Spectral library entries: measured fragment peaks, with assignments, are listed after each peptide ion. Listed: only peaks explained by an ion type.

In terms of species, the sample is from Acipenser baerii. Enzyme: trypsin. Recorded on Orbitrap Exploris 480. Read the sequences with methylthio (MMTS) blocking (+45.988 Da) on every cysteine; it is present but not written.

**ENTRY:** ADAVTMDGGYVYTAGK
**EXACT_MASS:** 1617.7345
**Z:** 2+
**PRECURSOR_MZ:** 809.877
#mass/charge;Int.;assignment
136.076;45;imm. Y
147.113;46;y1
258.113;100;b3
272.163;12;internal-AVT
275.172;17;y3
376.218;31;y4
539.289;42;y5
915.456;37;y9
1030.486;55;y10
1161.531;46;y11
1262.571;58;y12
Confidence: very strong

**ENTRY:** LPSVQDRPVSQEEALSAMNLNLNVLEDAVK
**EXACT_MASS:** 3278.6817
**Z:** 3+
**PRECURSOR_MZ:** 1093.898
#mass/charge;Int.;assignment
147.113;10;y1
228.135;9;internal-VQ
432.245;13;y4
561.288;17;y5
674.372;33;y6
683.350;10;internal-PSVQDR
773.441;14;y7
796.429;13;b7
868.947;8;b16++
869.445;14;b16++ iso1
887.482;39;y8
992.551;18;b9
1000.567;28;y9
1097.576;9;y10-NH3
1114.609;65;y10
1207.642;14;b11
1227.693;33;y11
1324.697;11;y12-NH3
1336.684;36;b12
1341.735;52;y12
1437.730;16;a13
1447.708;9;b13-H2O
1465.727;85;b13
1472.776;41;y13
1508.766;33;b28-H2O++
1518.749;20;b14-H2O
1536.764;100;b14
1543.812;24;y14
1613.826;8;y15-NH3
1621.846;9;a15
1630.844;35;y15
1649.846;41;b15
1718.872;42;b16-H2O
1789.905;18;b17-H2O
1807.922;8;b17
2052.997;17;b19
2166.075;17;b20
3069.540;11;y28
Confidence: very strong